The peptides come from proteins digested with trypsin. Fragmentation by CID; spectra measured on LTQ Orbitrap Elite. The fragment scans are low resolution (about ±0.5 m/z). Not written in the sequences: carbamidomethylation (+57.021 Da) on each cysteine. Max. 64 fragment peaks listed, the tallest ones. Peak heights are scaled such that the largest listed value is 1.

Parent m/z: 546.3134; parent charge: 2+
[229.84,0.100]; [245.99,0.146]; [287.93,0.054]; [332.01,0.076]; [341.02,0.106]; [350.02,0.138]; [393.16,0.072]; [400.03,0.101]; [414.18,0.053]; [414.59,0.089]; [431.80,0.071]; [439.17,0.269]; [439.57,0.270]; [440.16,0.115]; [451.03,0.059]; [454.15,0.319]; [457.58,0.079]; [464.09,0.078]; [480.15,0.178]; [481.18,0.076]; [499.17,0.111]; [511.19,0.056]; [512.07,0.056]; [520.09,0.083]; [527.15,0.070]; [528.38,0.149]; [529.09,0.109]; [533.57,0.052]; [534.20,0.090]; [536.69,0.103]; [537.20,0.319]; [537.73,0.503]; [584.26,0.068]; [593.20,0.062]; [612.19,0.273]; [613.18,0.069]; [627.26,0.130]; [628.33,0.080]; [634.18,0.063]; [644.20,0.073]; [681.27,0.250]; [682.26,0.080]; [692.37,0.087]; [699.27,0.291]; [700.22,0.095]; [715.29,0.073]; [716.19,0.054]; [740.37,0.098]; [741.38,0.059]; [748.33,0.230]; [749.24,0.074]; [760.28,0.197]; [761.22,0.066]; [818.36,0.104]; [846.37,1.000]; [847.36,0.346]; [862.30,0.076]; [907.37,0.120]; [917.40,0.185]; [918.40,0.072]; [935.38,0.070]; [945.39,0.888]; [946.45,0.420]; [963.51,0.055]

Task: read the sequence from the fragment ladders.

The precursor at m/z 546.3134 with charge 2+ has a neutral mass of 1090.612 Da.

With water plus a proton (19.018) as the starting point, the y ladder from the C-terminus reads:
y2 245.99: +226.97 = a gap consistent with A + R, or K/Q + V, or L/I + N
y3 393.16: +147.17 = F
y4 480.15: +86.99 = S
y5 593.20: +113.05 = L/I
y6 692.37: +99.17 = V
y8 935.38: +243.01 = a gap consistent with D + K/Q, or E + N, or G + W, or R + S
Last y ion to whole peptide (MH+): 156.24 = R

The b ladder begins at 1.007 (a proton) and is read from the N-terminus:
b? 400.03: +399.02 = residues left unassigned
b? 499.17: +99.14 = V
b? 612.19: +113.02 = L/I
b? 699.27: +87.08 = S
b? 846.37: +147.10 = F
b? 945.39: +99.02 = V
From the end of the b ladder to the whole peptide (MH+, less water): 128.22 = K/Q

Combined: R{243.01}VLSFV(K/Q). These steps give only the mass of each gap. Mass does not tell L from I, so L stands for either.

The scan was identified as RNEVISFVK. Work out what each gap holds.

NE accounts for the 243.01 gap (calc. 243.086).
The whole peptide comes to 1090.613 Da, against 1090.612 measured.

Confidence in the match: 99%
Peak labels: {"245.99": "y2", "393.16": "y3", "400.03": "b3", "480.15": "y4", "499.17": "b4", "537.20": "p-H2O^2", "584.26": "a5", "593.20": "y5", "612.19": "b5", "613.18": "b5 iso1", "681.27": "b6-H2O", "692.37": "y6", "699.27": "b6", "700.22": "b6 iso1", "818.36": "a7", "846.37": "b7", "847.36": "b7 iso1", "917.40": "y8-H2O or a8", "935.38": "y8", "945.39": "b8", "946.45": "b8 iso1"}